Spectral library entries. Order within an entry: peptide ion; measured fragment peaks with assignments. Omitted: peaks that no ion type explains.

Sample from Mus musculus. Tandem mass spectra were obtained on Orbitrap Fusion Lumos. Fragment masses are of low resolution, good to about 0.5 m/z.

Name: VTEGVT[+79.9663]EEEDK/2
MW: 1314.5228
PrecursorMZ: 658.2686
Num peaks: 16
129.2 99 y1-H2O
147.0 66 y1
173.1 100 a2
183.2 39 b2-H2O
201.1 60 b2
262.1 20 y2
359.2 26 a4
369.2 46 b4-H2O
373.2 22 y3-H2O
374.1 24 y3-NH3
387.2 24 b4
465.2 31 y7(2+)
520.3 23 y4
732.4 72 y6-H3PO4
888.4 58 y8-H3PO4
1017.4 42 y9-H3PO4
Confidence in the match: 0.98